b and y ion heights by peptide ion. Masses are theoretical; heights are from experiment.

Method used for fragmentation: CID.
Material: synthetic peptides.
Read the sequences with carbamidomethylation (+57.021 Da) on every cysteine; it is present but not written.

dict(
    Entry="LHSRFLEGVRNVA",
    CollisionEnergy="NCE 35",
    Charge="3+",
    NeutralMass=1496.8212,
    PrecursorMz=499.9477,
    mz=[754.436,744.400,704.894,692.876,655.360,641.352,624.346,615.357,598.338,580.830,558.336,520.288,494.283,470.754,459.267,442.243,429.246,377.722,338.182,321.180,251.150],
    y=[2,8,11,17,5,2,100,26,2,6,2,2,16,23,4,15,2,9,2,2,20],
    annotation=["b6","y7","b12²⁺","y12²⁺","b11²⁺","b5","y11²⁺","y6","b10²⁺","y10²⁺","y5","b9²⁺","b4","b8²⁺","y4","b7²⁺","y8²⁺","b6²⁺","b3","b5²⁺","b2"]
)

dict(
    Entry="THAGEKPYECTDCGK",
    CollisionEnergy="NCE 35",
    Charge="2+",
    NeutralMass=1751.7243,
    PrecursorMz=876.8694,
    mz=[1549.605,1514.625,1443.588,1389.574,1386.566,1274.547,1257.524,1173.499,1129.429,1032.376,1013.469,884.426,869.313,826.346,803.817,775.306,757.816,740.270,722.298,721.363,695.291,629.266,624.310,580.240,496.215,479.192,367.172,364.165,310.151],
    y=[2,20,19,31,5,4,22,5,100,3,12,2,4,11,7,7,41,17,2,2,2,1,20,5,21,5,3,21,8],
    annotation=["b13","y13","y12","b12","y11","b11","y10","b10","y9","y8","b9","b8","y7","y14²⁺","b14²⁺","b13²⁺","y13²⁺","y6","y12²⁺","b7","b12²⁺","y10²⁺","b6","y5","b5","y4","b4","y3","b3"]
)

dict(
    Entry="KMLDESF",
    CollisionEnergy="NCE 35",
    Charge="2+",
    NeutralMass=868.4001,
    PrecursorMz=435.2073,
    mz=[741.312,704.328,617.296,610.272,497.188,488.254,382.161,373.227,352.668,260.143,253.118,166.086],
    y=[2,100,42,11,30,13,8,38,5,8,32,47],
    annotation=["y6","b6","b5","y5","y4","b4","y3","b3","b6²⁺","b2","y2","y1"]
)

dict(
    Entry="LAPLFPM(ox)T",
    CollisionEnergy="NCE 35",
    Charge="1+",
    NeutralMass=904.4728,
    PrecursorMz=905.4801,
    mz=[786.422,721.359,639.386,542.334,511.222,364.154],
    y=[6,100,2,11,7,34],
    annotation=["b7","y6","b6","b5","y4","y3"]
)

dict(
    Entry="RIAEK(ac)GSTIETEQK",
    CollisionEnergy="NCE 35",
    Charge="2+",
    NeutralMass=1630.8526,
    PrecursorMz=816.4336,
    mz=[1485.754,1475.759,1362.675,1357.696,1291.638,1228.653,1162.595,1127.605,998.563,992.490,935.468,885.479,848.436,784.431,747.388,743.381,697.399,679.352,646.322,640.378,634.304,614.830,581.801,564.306,505.262,499.785,496.748,470.272,468.238,443.243,404.214,392.719,341.230,275.171,270.192],
    y=[30,6,1,95,1,28,16,100,84,16,7,22,4,21,11,10,15,2,6,15,26,7,2,14,45,11,11,40,26,2,5,1,3,29,15],
    annotation=["b13","y13","y12","b12","y11","b11","y10","b10","b9","y9","y8","b8","y7","b7","y6","b13²⁺","b6","b12²⁺","y11²⁺","b5","y5","b11²⁺","y10²⁺","b10²⁺","y4","b9²⁺","y9²⁺","b4","y8²⁺","b8²⁺","y3","b7²⁺","b3","y2","b2"]
)

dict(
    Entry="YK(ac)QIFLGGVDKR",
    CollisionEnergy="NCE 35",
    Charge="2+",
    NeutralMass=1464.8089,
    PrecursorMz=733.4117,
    mz=[1291.704,1163.609,1132.647,1048.583,1004.589,949.514,892.493,891.505,835.471,744.436,722.387,651.880,631.352,575.319,574.331,566.827,517.309,502.798,462.235,446.256,418.241,372.722,334.176,303.214],
    y=[5,47,83,14,56,3,23,100,30,41,14,14,88,22,17,11,2,3,41,3,8,2,42,66],
    annotation=["b11","b10","y10","b9","y9","b8","b7","y8","b6","y7","b5","y11²⁺","y6","b4","y5","y10²⁺","y4","y9²⁺","b3","y8²⁺","y3","y7²⁺","b2","y2"]
)

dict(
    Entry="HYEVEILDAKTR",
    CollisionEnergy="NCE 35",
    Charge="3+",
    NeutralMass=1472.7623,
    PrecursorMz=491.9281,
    mz=[1070.515,999.478,945.536,884.451,816.494,771.367,703.410,668.859,658.283,650.333,590.326,587.327,529.241,522.806,500.243,475.299,473.272,442.729,430.172,408.751,404.262,386.187,352.208,301.130,295.666,276.167,265.124,238.153,215.590,202.634,175.119],
    y=[2,11,2,8,6,48,34,86,61,11,100,36,17,12,3,64,52,6,12,48,27,11,27,22,14,19,5,33,3,3,25],
    annotation=["b9","b8","y8","b7","y7","b6","y6","y11²⁺","b5","b11²⁺","y5","y10²⁺","b4","y9²⁺","b8²⁺","y4","y8²⁺","b7²⁺","b3","y7²⁺","y3","b6²⁺","y6²⁺","b2","y5²⁺","y2","b4²⁺","y4²⁺","b3²⁺","y3²⁺","y1"]
)

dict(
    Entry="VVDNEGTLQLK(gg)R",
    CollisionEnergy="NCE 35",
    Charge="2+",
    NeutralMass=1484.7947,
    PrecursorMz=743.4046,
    mz=[1311.690,1287.665,1172.638,1069.552,1058.595,956.468,929.553,872.531,828.410,771.484,715.326,693.870,658.399,656.349,644.336,614.278,586.823,557.257,530.341,465.280,428.214,417.257,314.171],
    y=[21,15,8,12,22,6,100,21,7,42,16,20,70,3,89,5,42,31,65,3,7,47,7],
    annotation=["b11","y10","y9","b10","y8","b9","y7","y6","b8","y5","b7","y11²⁺","y4","b11²⁺","y10²⁺","b6","y9²⁺","b5","y3","y7²⁺","b4","y2","b3"]
)

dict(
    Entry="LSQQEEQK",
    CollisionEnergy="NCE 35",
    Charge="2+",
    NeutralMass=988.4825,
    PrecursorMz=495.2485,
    mz=[876.406,843.384,789.374,715.326,661.315,586.283,533.257,457.241,438.707,404.214,395.190,329.182,275.171,201.123,147.113],
    y=[46,33,85,26,74,18,51,23,51,31,100,8,36,36,15],
    annotation=["y7","b7","y6","b6","y5","b5","y4","b4","y7²⁺","y3","y6²⁺","b3","y2","b2","y1"]
)

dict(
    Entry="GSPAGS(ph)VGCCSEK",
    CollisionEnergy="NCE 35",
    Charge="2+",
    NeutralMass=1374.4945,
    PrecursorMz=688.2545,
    mz=[1134.396,1063.358,1006.337,839.339,740.270,659.744,636.239,616.228,567.701,537.170,532.183,523.218,363.187,313.151],
    y=[1,4,2,4,20,31,2,100,53,4,2,4,2,2],
    annotation=["y10","y9","y8","y7","y6","y12²⁺","b7","y11²⁺","y10²⁺","b6","y9²⁺","y4","y3","b4"]
)

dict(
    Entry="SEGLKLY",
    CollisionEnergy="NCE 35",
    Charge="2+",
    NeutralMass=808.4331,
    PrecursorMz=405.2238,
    mz=[628.366,593.366,536.344,515.282,423.260,387.187,295.165,274.103,217.082,182.081],
    y=[11,100,3,2,8,8,3,3,46,8],
    annotation=["b6","y5","y4","b5","y3","b4","y2","b3","b2","y1"]
)

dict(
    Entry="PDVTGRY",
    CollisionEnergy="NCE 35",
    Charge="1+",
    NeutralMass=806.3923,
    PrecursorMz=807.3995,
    mz=[710.347,626.326,595.320,496.251,413.203,395.204,312.155],
    y=[1,19,100,2,1,1,2],
    annotation=["y6","b6","y5","y4","b4","y3","b3"]
)